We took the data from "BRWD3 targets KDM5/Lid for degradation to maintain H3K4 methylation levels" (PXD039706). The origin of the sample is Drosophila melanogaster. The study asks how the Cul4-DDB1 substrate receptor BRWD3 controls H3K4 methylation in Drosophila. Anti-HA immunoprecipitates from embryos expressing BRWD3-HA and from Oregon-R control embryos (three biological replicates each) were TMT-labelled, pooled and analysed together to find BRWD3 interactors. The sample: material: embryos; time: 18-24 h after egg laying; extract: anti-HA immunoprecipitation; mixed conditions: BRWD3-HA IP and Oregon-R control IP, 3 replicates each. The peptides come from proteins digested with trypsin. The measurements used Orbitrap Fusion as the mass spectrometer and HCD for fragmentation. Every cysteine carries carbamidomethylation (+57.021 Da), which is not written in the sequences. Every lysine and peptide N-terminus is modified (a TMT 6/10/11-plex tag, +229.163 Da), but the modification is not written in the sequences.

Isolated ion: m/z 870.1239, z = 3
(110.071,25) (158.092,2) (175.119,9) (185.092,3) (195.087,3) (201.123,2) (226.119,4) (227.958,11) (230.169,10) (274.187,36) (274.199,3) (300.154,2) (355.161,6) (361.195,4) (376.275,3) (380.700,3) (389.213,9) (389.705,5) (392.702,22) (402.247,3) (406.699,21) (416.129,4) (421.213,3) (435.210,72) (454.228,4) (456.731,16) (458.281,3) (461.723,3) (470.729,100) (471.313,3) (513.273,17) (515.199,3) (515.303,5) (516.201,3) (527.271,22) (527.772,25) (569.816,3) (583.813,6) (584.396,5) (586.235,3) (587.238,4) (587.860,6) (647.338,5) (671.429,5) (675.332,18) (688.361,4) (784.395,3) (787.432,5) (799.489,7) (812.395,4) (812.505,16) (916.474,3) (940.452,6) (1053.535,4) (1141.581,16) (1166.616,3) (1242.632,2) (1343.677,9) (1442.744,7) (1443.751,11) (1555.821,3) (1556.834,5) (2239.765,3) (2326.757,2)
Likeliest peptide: EVGCHGAIIVTTPQEVALDDVR [very high]
Molecular formula: C109[13C]4H187N30[15N]O37S | Share of listed intensity explained: 74%
Marked peaks: 175.12 -> y1, 274.19 -> y2, 389.21 -> y3, 688.36 -> y6, 787.43 -> y7, 916.47 -> y8, 1141.58 -> y10, 1242.63 -> y11, 1343.68 -> y12, 1442.74 -> y13, 1555.82 -> y14, 458.28 -> b2, 515.30 -> b3, 675.33 -> b4, 812.40 -> b5, 406.70 -> b5++, 435.21 -> b6++, 940.45 -> b7, 470.73 -> b7++, 1053.54 -> b8, 527.27 -> b8++, 1166.62 -> b9, 583.81 -> b9++, 158.09 -> y1-NH3, 461.72 -> b7-H2O++, 647.34 -> a4, 784.40 -> a5, 195.09 -> internal HG, 201.12 -> internal VT, 226.12 -> internal PQ, 300.15 -> internal TTP, 355.16 -> internal PQE, 454.23 -> internal PQEV, 110.07 -> imm. H, 230.17 -> whole tag, 527.77 -> b8++ iso1, 1443.75 -> y13 iso1